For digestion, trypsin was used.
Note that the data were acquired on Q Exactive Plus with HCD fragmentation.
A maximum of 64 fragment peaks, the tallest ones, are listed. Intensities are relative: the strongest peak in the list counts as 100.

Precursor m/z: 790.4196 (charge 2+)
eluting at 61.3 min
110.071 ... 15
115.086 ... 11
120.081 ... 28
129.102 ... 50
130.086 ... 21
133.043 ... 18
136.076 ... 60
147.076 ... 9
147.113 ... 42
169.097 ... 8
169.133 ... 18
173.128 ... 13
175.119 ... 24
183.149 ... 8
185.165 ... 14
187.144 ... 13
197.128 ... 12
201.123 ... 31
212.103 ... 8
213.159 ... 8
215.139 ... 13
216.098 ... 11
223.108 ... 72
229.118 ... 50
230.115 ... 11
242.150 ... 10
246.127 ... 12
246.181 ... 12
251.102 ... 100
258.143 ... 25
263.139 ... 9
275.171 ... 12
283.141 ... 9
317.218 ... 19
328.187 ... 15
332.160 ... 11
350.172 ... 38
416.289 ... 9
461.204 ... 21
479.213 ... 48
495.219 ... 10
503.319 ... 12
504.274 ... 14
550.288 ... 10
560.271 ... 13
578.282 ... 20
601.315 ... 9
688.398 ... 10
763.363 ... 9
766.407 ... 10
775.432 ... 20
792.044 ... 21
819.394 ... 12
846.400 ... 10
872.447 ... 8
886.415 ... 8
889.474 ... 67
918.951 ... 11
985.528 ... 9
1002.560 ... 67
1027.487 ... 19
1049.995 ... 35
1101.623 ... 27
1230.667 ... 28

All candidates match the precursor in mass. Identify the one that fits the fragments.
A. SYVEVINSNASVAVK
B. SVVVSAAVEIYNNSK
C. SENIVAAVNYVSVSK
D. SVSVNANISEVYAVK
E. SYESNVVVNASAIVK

Answer: A
Count of matched b and y ions: 15 for A, 1 for B, 1 for C, 4 for D and 3 for E.

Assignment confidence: very strong
Explained peaks:
147.11  y1
246.18  y2
317.22  y3
416.29  y4
503.32  y5
688.40  y7
775.43  y8
889.47  y9
1002.56  y10
1101.62  y11
1230.67  y12
251.10  b2
350.17  b3
479.21  b4
578.28  b5
129.10  y1-H2O
130.09  y1-NH3
872.45  y9-NH3
985.53  y10-NH3
332.16  b3-H2O
461.20  b4-H2O
560.27  b5-H2O
223.11  a2
550.29  a5
185.17  int(VI-CO)
201.12  int(VE-CO)
213.16  int(VI)
229.12  int(VE)
258.14  int(ASV)
263.14  int(YV)
328.19  int(VEV)
136.08  Imm-Y